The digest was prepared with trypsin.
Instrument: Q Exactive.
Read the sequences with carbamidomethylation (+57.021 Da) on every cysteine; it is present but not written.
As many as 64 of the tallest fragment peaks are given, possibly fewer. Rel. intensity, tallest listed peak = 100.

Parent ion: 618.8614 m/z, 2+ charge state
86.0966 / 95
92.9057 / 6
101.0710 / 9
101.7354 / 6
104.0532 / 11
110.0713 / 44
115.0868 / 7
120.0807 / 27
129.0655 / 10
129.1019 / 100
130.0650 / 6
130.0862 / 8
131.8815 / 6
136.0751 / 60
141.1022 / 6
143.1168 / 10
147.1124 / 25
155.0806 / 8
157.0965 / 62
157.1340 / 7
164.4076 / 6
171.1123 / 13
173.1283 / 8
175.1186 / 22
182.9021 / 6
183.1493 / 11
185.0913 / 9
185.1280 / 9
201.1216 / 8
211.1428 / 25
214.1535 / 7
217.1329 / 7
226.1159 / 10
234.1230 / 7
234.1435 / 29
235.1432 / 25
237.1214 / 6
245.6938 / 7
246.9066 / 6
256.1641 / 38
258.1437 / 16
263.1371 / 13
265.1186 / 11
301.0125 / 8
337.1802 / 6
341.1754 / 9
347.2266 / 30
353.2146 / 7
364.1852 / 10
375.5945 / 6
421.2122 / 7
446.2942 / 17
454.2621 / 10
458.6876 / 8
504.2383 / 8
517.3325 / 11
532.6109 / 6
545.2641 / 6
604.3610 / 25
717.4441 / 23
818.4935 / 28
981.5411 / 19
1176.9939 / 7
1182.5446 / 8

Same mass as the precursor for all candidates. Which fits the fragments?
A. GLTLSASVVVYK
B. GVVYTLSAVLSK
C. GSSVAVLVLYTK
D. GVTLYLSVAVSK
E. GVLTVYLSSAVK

The answer is B, GVVYTLSAVLSK.

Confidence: 99%
Peak assignments: y1 = 147.1124, y2 = 234.1435, y3 = 347.2266, y4 = 446.2942, y5 = 517.3325, y6 = 604.3610, y7 = 717.4441, y8 = 818.4935, b2 = 157.0965, b3 = 256.1641, y1-NH3 = 130.0862, a2 = 129.1019, int. AV-CO = 143.1168, int. AV = 171.1123, int. LS-CO = 173.1283, int. LS = 201.1216, int. VY-CO = 235.1432, int. YT-CO = 237.1214, int. SAV = 258.1437, int. VY = 263.1371, int. YT = 265.1186, int. VYT = 364.1852, imm L/I = 86.0966, imm Y = 136.0751